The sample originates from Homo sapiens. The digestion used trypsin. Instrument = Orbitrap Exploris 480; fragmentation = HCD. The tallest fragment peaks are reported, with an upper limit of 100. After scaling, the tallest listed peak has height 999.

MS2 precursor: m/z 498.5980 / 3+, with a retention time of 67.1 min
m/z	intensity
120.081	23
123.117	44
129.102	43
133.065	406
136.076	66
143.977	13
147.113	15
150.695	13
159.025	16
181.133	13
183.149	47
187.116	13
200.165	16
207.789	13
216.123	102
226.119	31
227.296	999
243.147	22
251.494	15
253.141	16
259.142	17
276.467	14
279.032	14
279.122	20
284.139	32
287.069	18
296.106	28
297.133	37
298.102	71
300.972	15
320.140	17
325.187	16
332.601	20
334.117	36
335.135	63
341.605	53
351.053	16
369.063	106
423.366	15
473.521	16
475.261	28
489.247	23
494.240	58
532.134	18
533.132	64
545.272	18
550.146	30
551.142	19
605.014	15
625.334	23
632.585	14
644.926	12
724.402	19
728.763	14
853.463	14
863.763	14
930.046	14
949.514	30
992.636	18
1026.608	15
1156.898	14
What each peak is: [(147.113, "y1 +K"), (625.334, "y4 +IW[Oxidation]Y"), (724.402, "y5 +V"), (949.514, "y7 +PQ"), (475.261, "y7^2+"), (335.135, "b3 +NGY"), (545.272, "b5 +PI"), (129.102, "y1-H2O"), (494.240, "y3-H2O"), (136.076, "Imm-Y")]
Candidate peptides:
1. NGYPIPQVIW[Oxidation]YK | uncertain
Measured neutral mass: 1492.772 Da